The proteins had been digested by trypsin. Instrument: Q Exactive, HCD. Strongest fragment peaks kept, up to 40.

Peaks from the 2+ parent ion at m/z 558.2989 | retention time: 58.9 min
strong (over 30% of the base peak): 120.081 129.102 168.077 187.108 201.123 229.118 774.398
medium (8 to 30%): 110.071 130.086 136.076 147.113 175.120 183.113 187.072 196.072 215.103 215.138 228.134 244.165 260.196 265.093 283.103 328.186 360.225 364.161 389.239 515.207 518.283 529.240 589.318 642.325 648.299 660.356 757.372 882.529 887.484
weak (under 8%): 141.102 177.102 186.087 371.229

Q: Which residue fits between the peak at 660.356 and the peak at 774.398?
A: Subtraction gives 114.042, which matches the residue mass of asparagine (N) (114.043).

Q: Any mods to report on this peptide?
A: No modification to report.

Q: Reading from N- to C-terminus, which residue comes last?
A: Residue: lysine (K).

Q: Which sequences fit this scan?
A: DLINAAEELK
Match probability: 0.99
Runners-up: nothing close

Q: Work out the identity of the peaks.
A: y1-18 at 129.102, y1-17 at 130.086, y1 at 147.113, int. NA at 186.087, a2 at 201.123, int. IN at 228.134, b2 at 229.118, y2 at 260.196, y3-18 at 371.229, y3 at 389.239, y4 at 518.283, y5 at 589.318, y6 at 660.356, y7-17 at 757.372, y7 at 774.398, y8 at 887.484

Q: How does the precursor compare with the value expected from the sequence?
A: The mass error is -3.4 ppm, as the calculated m/z is 558.3008.

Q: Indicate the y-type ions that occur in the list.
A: y1, y2, y3, y4, y5, y6, y7 and y8.

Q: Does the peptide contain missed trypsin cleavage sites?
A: There are none.

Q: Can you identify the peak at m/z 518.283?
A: m/z 518.283 represents y4, namely the last 4 residues (EELK), charge 1+.